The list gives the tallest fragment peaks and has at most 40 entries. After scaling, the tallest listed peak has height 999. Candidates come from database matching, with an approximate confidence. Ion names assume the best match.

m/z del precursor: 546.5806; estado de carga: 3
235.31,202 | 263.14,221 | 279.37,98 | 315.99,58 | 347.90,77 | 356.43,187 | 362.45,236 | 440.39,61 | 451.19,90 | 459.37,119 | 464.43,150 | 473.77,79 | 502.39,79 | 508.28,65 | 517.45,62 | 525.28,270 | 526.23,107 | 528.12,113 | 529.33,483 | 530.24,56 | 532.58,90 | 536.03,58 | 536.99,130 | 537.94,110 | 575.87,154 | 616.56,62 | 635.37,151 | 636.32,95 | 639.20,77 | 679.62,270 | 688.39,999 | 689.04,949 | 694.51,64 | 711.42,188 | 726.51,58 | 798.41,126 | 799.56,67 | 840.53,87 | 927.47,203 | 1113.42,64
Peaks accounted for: 688.39 is y10 2+, 525.28 is y4, 679.62 is y10-H2O 2+, 362.45 is y3, 263.14 is b2, 927.47 is b7, 711.42 is y5, 356.43 is y5 2+, 575.87 is y8 2+, 635.37 is b5, 464.43 is b7 2+, 798.41 is b6, 526.23 is y4 iso1, 840.53 is y6, 502.39 is y7 2+, 799.56 is b6 iso1, 508.28 is y4-NH3, 694.51 is y5-NH3, 1113.42 is b8
Potential peptides: {"DFPQFYEWYSQK": "99%"}
Molecular formula: C80H100N16O22
Mass error: +0.1 ppm
Share of listed intensity explained: 54%
Bonds covered: 7 of 11
Measured neutral mass: 1636.720 Da

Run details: The study covers Bathymodiolus thermophilus and Bathymodiolus azoricus. The digesting enzyme was trypsin. Low-resolution MS/MS; allow 0.5 m/z on fragment masses.